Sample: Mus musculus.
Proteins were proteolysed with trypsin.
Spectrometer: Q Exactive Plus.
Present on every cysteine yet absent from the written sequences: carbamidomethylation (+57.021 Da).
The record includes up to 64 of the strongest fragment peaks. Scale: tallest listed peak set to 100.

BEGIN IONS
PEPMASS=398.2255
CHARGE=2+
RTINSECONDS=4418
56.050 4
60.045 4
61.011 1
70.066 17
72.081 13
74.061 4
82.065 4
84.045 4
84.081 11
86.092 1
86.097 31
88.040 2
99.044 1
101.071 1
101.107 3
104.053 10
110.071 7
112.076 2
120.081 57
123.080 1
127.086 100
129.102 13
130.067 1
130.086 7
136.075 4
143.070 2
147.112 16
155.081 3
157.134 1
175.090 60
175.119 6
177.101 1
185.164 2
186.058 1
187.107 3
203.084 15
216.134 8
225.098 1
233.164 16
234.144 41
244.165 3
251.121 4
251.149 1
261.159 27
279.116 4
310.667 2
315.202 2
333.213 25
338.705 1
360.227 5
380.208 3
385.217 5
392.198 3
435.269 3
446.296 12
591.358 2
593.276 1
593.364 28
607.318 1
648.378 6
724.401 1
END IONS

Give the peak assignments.
175.09 [a2]; 120.08 [Imm-F]; 234.14 [y2]; 86.10 [Imm-L/I]; 593.36 [y5]; 261.16 [internal-FL]; 333.21 [y3]; 233.16 [internal-FL-28]; 147.11 [y1]; 203.08 [b2]; 129.10 [y1-18]; 72.08 [Imm-V]; 446.30 [y4]; 84.08 [Imm-K-17]; 104.05 [Imm-M]; 216.13 [y2-18]; 130.09 [y1-17]; 360.23 [internal-FLV]; 60.05 [Imm-S]; 251.12 [internal-MF-28]; 279.12 [internal-MF]; 392.20 [internal-MFL]; 187.11 [internal-VS]; 101.11 [Imm-K]; 315.20 [y3-18]; 724.40 [y6]

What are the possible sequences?
AMFLVSK
Match probability: 0.99
Runners-up: none found

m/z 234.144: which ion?
The ion y2 accounts for m/z 234.144: the last 2 residues (SK), charge 1+.

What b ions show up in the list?
b2.

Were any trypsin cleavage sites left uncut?
No, none.

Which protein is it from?
Anaphase-promoting complex subunit 5 (Anapc5, Q8BTZ4), residues 648 to 654.